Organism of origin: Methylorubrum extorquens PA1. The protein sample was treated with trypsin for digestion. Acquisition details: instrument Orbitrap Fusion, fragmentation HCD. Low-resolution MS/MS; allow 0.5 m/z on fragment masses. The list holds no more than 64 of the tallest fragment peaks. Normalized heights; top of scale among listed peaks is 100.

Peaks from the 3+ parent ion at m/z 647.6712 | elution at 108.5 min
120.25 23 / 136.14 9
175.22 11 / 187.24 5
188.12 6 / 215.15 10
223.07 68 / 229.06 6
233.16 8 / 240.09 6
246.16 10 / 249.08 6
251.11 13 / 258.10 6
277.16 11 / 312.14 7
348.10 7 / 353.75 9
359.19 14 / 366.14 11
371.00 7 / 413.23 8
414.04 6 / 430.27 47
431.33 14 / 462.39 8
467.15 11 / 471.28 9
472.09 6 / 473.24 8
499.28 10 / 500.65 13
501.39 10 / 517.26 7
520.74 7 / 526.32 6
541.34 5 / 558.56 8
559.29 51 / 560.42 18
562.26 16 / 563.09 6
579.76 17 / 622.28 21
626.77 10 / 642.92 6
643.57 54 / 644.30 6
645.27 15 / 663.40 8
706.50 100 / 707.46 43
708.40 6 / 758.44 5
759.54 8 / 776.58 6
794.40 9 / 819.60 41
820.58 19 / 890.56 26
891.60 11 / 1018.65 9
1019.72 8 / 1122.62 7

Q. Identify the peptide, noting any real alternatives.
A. SYDTLTLEQALFEALAR
Match probability: 99%

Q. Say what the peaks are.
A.
y1	175.22
y2	246.16
y3	359.19
y4	430.27
y5	559.29
y6	706.50
y6²⁺	353.75
y7	819.60
y8	890.56
y9	1018.65
b2	251.11
b3	366.14
b4	467.15
b7	794.40
b8²⁺	462.39
b9²⁺	526.32
b10	1122.62
y2-NH3	229.06
y4-NH3	413.23
y5-H2O	541.34
b2-H2O	233.16
b3-H2O	348.10
b9-H2O²⁺	517.26
a2	223.07
b5-H2O or b10²⁺	562.26
immonium Y	136.14
y4 13C	431.33
y5 13C	560.42
y6 13C	707.46
y7 13C	820.58
y8 13C	891.60

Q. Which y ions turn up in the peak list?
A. y1, y2, y3, y4, y5, y6, y7, y8 and y9.